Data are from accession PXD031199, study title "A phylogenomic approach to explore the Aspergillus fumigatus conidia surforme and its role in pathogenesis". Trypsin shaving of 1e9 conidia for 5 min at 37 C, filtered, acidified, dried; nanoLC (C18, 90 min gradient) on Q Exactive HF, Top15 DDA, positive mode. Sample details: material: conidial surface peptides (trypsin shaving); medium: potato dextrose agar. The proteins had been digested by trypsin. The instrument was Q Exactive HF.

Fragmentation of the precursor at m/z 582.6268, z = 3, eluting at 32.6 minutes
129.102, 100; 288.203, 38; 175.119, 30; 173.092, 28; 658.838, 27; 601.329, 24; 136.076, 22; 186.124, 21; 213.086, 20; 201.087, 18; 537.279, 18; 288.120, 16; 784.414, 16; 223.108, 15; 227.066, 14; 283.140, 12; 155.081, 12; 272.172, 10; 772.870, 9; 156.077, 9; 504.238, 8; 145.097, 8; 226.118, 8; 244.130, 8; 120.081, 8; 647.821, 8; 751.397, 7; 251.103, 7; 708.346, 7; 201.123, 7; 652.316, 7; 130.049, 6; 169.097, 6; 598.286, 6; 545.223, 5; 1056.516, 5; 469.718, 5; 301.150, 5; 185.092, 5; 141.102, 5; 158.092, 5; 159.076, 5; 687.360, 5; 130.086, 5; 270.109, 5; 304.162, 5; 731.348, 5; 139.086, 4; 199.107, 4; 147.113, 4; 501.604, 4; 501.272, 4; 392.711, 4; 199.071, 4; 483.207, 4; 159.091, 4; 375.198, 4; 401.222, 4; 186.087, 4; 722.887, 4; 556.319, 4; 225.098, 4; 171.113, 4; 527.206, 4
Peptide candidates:
  [Acetyl]-SDGKDKSANPMRELR: 0.99
Formula: C70H120N24O26S; Monoisotopic mass: 1744.8526 Da; Matched intensity: 34%; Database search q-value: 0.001; Neutral mass: 1744.859 Da; Order not shown by the fragments: S7-N9, P10-E13
Peak annotations:
130.049  b_1+
158.092  y_1-NH3+
175.119  y_1+
227.066  b_2-H2O+
283.140  int(ANP)
288.203  y_2+
301.150  int(DGK)
392.711  y_6-NH3++
401.222  y_6++
527.206  b_5-H2O+
537.279  y_9++
545.223  b_5+
556.319  y_4-NH3+
601.329  y_10++
658.838  y_11++
687.360  y_5-NH3+
722.887  y_12++
751.397  y_13++
784.414  y_6-NH3+
1056.516  y_9-NH3+